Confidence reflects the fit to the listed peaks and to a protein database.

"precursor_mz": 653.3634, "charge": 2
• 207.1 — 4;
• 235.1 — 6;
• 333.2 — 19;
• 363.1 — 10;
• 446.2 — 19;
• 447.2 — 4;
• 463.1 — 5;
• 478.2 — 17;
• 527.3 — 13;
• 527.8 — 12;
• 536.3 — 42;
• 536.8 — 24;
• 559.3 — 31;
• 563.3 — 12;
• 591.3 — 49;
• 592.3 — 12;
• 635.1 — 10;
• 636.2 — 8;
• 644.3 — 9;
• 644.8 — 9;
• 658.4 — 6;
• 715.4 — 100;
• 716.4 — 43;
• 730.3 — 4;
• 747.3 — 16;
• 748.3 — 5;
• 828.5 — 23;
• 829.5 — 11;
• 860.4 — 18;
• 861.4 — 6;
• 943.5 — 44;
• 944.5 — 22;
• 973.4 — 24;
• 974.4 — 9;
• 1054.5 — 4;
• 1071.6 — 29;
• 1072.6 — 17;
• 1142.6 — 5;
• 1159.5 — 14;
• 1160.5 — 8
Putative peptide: YAQDIGVLLWK
Probability: 99%
Modified residues: none
Theoretical neutral mass: 1304.7129 Da
Intensity explained: 90%
Backbone bonds with an ion: 9 of 10
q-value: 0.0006
Protein match: General transcription and DNA repair factor IIH subunit TFB2 (TFB2, Q02939)
Residues: 474-484
Species: Saccharomyces cerevisiae
Precursor neutral mass: 1304.712 Da
Order not fixed by the main ion series: Y1-A2
Peak assignments: a(2) at 207.1, b(2) at 235.1, y(2) at 333.2, b(3) at 363.1, y(3) at 446.2, y(3) 13C at 447.2, b(4) at 478.2, y(9)-H2O++ at 527.3, y(9)++ at 536.3, y(4) at 559.3, a(5) or y(10)-H2O++ at 563.3, b(5) at 591.3, b(5) 13C at 592.3, parent-H2O++ at 644.3, y(5) at 658.4, y(6) at 715.4, y(6) 13C at 716.4, b(7)-NH3 at 730.3, b(7) at 747.3, b(7) 13C at 748.3, y(7) at 828.5, y(7) 13C at 829.5, b(8) at 860.4, b(8) 13C at 861.4, y(8) at 943.5, y(8) 13C at 944.5, b(9) at 973.4, b(9) 13C at 974.4, y(9)-NH3 at 1054.5, y(9) at 1071.6, y(9) 13C at 1072.6, b(10) at 1159.5, b(10) 13C at 1160.5

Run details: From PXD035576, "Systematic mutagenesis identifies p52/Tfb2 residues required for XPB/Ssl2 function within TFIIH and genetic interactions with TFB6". Species: Saccharomyces cerevisiae. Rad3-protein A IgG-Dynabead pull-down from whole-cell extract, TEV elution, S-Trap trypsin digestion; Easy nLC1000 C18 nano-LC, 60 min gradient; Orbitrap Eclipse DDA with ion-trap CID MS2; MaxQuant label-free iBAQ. Conditions of this sample: material: Rad3-protein A immunoprecipitate (TFIIH) from whole-cell extract; medium: CSM minus leucine; extract: IgG pull-down, TEV elution, trypsin digest. Digest: trypsin. Spectra from Orbitrap Eclipse. The fragment scans are low resolution (about ±0.5 m/z).